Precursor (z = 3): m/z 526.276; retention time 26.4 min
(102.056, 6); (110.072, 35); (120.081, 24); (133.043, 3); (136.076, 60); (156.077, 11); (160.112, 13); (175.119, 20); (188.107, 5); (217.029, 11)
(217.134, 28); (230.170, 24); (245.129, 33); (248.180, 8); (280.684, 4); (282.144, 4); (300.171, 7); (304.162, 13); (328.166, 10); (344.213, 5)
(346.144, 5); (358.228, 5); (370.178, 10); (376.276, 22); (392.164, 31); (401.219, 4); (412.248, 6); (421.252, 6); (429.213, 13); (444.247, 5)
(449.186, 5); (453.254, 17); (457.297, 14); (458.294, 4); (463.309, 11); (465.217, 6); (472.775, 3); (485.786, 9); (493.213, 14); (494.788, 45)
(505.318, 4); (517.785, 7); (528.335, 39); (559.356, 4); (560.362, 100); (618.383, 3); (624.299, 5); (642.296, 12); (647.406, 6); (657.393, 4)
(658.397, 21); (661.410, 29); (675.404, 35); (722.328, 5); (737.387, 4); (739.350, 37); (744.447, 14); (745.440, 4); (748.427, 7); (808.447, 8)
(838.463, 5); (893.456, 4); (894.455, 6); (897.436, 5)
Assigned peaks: 175.12 = y1, 304.16 = y2, 642.30 = y5, 739.35 = y6, 370.18 = y6 2+, 344.21 = b1, 457.30 = b2, 528.34 = b3, 675.40 = b4, 838.46 = b5, 722.33 = y6-NH3, 657.39 = b4-H2O, 647.41 = a4, 102.06 = immonium E, 110.07 = immonium H, 120.08 = immonium F, 136.08 = immonium Y, 230.17 = tag ion
Putative peptide: [TMT6plex]-NIAFYPSNHER (confidence 99%)
Molecular formula: C68[13C]4H106N19[15N]O20
Calculated mass: 1575.7997 Da
Intensity explained: 38%
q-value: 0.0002
Measured neutral mass: 1575.806 Da

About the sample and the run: The analysed material came from Rattus norvegicus. Conditions of this sample: material: adenohypophysis; multiplexed conditions: negative control and GnRH (gonadorelin) treated. Protein cleavage by trypsin. Data were collected with HCD fragmentation on Q Exactive HF.